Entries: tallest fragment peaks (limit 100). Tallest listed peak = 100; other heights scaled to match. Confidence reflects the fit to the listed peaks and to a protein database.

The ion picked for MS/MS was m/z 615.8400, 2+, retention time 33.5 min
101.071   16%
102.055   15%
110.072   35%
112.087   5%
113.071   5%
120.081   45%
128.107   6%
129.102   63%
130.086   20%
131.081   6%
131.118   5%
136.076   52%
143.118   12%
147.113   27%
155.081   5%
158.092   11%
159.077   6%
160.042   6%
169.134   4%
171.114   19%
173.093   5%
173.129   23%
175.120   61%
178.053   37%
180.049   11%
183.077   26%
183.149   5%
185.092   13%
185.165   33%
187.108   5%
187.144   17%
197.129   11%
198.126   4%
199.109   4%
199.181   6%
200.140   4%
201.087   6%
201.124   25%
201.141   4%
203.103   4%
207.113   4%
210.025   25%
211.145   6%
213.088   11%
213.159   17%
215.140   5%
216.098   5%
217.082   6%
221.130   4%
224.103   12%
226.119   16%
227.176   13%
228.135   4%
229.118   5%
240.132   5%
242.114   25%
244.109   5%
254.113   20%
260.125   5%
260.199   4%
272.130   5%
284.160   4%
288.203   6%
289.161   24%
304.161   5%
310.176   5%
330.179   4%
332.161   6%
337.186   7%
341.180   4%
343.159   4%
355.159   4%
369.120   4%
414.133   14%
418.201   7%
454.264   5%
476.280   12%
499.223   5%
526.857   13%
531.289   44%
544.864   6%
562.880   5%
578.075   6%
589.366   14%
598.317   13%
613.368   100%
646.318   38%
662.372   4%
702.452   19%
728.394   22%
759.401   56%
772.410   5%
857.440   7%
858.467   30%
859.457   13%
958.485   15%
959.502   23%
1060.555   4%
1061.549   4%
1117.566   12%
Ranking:
1) IGTTVIDLENR	99%
Modifications: none | Formula: C52H91N15O19 | Calculated monoisotopic mass: 1229.6616 Da | Matched intensity: 27% | Bonds covered: 10 of 10 | Measured neutral mass: 1229.665 Da | Residues whose order the peaks leave open: none
Fragment assignments: Imm-E 102.055, Imm-R-NH3 112.087, a2 143.118, y1-NH3 158.092, b2 171.114, y1 175.120, GTT-H2O internal 242.114, GTT internal 260.125, y2 289.161, y3 418.201, b5-H2O 454.264, y4 531.289, y5 646.318, y6 759.401, y7 858.467, y8 959.502, y9 1060.555, y10 1117.566

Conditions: Sample from Homo sapiens. Sample details: material: ejaculated spermatozoa. Proteins were digested with trypsin. Fragmentation | HCD.